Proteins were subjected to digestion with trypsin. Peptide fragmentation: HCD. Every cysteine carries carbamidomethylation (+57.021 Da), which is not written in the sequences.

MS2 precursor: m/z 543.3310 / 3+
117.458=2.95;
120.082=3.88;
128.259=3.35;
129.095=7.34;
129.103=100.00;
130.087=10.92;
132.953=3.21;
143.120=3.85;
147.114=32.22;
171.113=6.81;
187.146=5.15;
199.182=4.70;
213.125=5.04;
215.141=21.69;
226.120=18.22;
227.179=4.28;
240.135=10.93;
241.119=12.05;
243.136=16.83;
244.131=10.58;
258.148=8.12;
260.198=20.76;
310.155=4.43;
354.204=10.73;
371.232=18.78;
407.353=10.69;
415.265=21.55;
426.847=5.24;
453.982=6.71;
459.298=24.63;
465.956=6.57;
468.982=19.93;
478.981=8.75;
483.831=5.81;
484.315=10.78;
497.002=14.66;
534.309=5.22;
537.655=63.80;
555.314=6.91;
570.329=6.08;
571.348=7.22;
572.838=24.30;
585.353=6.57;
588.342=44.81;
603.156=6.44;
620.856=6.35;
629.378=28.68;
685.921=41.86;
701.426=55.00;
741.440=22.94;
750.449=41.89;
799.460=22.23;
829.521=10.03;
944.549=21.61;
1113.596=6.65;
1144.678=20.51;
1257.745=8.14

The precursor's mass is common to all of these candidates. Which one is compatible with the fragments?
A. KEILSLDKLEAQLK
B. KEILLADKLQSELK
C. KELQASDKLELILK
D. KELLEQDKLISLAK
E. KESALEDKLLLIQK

A - KEILSLDKLEAQLK. b and y ion matches: 22 for A, 12 for B, 11 for C, 11 for D and 6 for E.

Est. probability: 0.99
Annotated peaks:
129.103	y(1)-18
130.087	y(1)-17
147.114	y(1)
199.182	internal IL-28
215.141	internal EI-28
227.179	internal IL
240.135	b(2)-18
241.119	b(2)-17
243.136	internal EI
244.131	internal DK
258.148	b(2)
260.198	y(2)
354.204	b(3)-17
371.232	b(3)
415.265	y(7)^2
459.298	y(4)
484.315	b(4)
537.655	p-17^3
570.329	y(5)-18
571.348	b(5)
572.838	y(10)^2
585.353	b(10)^2
588.342	y(5)
620.856	b(11)^2
629.378	y(11)^2
685.921	y(12)^2
701.426	y(6)
741.440	b(13)^2
750.449	y(13)^2
799.460	b(7)
829.521	y(7)
944.549	y(8)
1144.678	y(10)
1257.745	y(11)